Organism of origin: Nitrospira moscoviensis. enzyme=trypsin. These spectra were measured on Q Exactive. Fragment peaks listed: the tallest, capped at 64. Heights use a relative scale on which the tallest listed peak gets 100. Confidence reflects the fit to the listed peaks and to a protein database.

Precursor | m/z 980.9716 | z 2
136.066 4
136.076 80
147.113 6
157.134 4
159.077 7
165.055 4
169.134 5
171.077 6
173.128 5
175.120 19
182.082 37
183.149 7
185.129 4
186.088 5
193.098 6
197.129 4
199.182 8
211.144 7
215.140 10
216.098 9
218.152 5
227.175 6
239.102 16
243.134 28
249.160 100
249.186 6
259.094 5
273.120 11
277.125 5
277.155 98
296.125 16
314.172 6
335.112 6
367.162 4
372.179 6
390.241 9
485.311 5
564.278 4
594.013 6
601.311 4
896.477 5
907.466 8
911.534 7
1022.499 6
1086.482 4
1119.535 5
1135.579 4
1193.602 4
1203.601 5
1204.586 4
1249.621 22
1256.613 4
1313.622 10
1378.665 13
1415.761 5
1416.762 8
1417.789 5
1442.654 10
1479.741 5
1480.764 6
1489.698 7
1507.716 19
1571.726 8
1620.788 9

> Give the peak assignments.
mz,ion
182.08,y1 +Y
239.10,y2 +G
296.13,y3 +G
367.16,y4 +A
1086.48,y10
1256.61,y12 +GI
1313.62,y13 +G
1442.65,y14 +E
1571.73,y15 +E
277.16,b2 +YL
390.24,b3 +I
907.47,y9-CH4SO
1022.50,y10-CH4SO
1135.58,y11-CH4SO
1249.62,y13-CH4SO
1378.67,y14-CH4SO
1507.72,y15-CH4SO
1620.79,y16-CH4SO
249.16,a2
159.08,internal-SA
186.09,internal-AGG
199.18,internal-LI-CO
215.14,internal-IE-CO
216.10,internal-SAG
227.18,internal-LI
243.13,internal-IE
259.09,internal-EE
273.12,internal-SAGG
372.18,internal-IEE
136.08,imm. Y

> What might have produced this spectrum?
1. YLIEEGGIDRTM[+15.9949]ISAGGY, probability 99%

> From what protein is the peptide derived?
OmpA-like domain-containing protein (NITMOv2_2507, A0A0K2GD97), residues 458 to 475.

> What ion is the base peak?
The m/z 249.160 peak is a2, meaning the first 2 residues (YL), charge 1+, minus CO.

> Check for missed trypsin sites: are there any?
Missed sites: 1, after R10.